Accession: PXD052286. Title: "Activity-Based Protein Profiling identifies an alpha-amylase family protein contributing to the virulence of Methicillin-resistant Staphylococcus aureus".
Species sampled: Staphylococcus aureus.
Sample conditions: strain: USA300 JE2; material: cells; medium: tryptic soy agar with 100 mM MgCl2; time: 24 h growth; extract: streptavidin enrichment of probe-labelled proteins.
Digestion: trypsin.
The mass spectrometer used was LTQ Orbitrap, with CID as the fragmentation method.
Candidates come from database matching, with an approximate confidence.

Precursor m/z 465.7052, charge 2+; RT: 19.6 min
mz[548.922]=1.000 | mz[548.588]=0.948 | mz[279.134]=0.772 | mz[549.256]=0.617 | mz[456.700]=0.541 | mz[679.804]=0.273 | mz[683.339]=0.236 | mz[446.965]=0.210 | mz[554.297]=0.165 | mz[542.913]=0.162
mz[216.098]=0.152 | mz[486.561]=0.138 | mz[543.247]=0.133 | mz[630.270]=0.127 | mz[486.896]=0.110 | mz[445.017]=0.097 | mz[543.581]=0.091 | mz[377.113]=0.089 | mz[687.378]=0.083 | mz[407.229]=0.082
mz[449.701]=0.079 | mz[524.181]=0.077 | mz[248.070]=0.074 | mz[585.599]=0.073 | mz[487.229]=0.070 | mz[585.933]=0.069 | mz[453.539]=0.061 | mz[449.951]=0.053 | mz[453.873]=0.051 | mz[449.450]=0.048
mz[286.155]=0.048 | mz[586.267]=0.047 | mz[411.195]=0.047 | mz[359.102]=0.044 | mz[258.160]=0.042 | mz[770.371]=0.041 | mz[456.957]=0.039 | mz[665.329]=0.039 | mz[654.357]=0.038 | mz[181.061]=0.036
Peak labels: b_2 248.07, y_2 279.13, b_3-H2O 359.10, b_3 377.11, y_3 407.23, precursor-H2O²⁺ 456.70, b_4 524.18, y_4 554.30, y_5-H2O 665.33, y_5 683.34, y_6 770.37
Ranked matches: {"C[Carbamidomethyl]SEFKPY": "99%"}
PTMs: carbamidomethylation on C1; Error: +0.6 ppm; Intensity explained: 30%; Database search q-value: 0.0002; Taxon: Staphylococcus aureus; Precursor neutral mass: 929.396 Da; Order not fixed by the main ion series: P6-Y7